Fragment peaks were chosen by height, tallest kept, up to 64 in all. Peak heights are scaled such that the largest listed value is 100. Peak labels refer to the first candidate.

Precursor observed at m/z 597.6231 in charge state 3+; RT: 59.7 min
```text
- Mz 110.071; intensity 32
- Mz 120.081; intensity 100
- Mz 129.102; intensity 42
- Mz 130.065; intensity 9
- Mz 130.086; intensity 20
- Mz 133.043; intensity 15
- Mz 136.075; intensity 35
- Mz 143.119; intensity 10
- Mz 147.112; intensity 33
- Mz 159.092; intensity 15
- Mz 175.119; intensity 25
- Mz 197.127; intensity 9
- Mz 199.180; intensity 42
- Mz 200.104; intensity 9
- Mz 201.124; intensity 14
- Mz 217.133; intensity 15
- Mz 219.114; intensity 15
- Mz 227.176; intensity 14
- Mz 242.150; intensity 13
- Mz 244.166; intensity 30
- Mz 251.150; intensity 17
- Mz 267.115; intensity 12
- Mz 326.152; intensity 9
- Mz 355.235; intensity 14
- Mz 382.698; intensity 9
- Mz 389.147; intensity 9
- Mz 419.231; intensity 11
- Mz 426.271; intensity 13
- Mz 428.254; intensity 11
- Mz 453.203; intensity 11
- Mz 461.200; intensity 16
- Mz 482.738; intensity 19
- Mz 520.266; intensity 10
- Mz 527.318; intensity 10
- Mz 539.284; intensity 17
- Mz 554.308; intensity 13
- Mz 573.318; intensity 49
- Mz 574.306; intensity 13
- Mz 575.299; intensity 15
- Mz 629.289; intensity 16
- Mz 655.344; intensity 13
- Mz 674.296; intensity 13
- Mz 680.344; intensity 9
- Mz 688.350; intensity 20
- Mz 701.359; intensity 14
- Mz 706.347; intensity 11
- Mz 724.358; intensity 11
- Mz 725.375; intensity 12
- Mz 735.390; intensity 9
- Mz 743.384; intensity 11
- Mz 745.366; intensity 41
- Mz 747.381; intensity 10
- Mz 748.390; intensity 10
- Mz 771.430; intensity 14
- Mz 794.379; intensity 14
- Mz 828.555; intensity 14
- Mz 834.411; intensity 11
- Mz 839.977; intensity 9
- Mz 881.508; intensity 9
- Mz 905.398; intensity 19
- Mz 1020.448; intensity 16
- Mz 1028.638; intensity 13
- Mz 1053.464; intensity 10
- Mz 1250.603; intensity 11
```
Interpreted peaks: 120.081 (immonium F), 133.043 (immonium C(cam)), 175.119 (y1), 199.180 (a2), 227.176 (b2), 355.235 (b3), 426.271 (b4), 453.203 (y8++), 461.200 (internal-PFTD), 573.318 (y5), 674.296 (y12-H2O++), 688.350 (y6), 745.366 (y7), 905.398 (y8)
ID: LLQAPFTDC[Carbamidomethyl]GDGPMLR
Confidence: 99%
Next best: none in contention
Molecular formula: C77H123N21O24S2 | Calculated mass: 1789.8491 Da | Matched intensity: 35% | Backbone bonds with an ion: 8 of 15 | Order not fixed by the main ion series: P5-D8, G12-L15

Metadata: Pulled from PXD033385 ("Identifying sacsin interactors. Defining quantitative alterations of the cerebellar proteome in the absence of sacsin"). The study covers Homo sapiens and Mus musculus. The sample: strain: C57BL/6; material: cerebellum; genotype: wild type; extract: whole tissue lysate (8 M urea); method: Orbitrap Exploris 480. Proteolysis: trypsin. The fragmentation method was HCD.